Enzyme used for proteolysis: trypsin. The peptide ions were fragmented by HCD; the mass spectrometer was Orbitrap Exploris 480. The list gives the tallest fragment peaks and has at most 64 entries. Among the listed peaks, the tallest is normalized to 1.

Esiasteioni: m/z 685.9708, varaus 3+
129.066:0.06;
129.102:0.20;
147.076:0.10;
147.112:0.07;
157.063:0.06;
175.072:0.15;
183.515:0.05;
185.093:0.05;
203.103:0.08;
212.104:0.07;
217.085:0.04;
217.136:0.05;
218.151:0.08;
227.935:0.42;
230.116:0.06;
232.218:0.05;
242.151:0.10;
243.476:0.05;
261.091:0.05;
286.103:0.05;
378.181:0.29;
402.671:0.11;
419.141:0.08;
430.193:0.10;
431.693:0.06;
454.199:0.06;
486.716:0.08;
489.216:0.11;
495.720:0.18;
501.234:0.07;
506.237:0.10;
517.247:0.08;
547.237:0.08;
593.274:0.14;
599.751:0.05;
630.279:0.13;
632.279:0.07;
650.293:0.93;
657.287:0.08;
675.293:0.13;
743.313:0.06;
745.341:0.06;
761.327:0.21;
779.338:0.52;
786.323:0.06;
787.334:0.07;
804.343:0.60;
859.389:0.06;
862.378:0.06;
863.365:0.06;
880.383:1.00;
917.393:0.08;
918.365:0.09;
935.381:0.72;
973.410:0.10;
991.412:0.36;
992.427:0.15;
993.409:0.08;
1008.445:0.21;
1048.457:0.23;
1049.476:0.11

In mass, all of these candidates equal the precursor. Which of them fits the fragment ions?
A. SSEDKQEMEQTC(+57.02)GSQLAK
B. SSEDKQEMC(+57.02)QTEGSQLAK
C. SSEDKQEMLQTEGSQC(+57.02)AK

Choice C (SSEDKQEMLQTEGSQC(+57.02)AK). Matching the b and y ions to the spectrum gives 9 for A, 9 for B and 17 for C.

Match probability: 0.99
Labelled peaks: 129.102 -> y1-H2O; 147.076 -> a2; 147.112 -> y1; 157.063 -> b2-H2O; 175.072 -> b2; 212.104 -> int. QT-H2O; 218.151 -> y2; 230.116 -> int. QT; 242.151 -> int. LQ; 261.091 -> int. EM; 286.103 -> b3-H2O; 378.181 -> y3; 402.671 -> b7^2; 419.141 -> b4; 431.693 -> y8-H2O^2; 489.216 -> y4-NH3; 495.720 -> y9-H2O^2; 501.234 -> int. EDKQ; 506.237 -> y4; 517.247 -> int. KQEM; 547.237 -> b5; 593.274 -> y5; 630.279 -> b11-H2O^2; 632.279 -> y6-H2O; 650.293 -> y6; 657.287 -> b6-H2O; 675.293 -> b6; 761.327 -> y7-H2O; 779.338 -> y7; 786.323 -> b7-H2O; 804.343 -> b7; 862.378 -> y8-H2O; 863.365 -> y8-NH3; 880.383 -> y8; 918.365 -> b8-NH3; 935.381 -> b8; 991.412 -> y9-NH3; 1008.445 -> y9; 1048.457 -> b9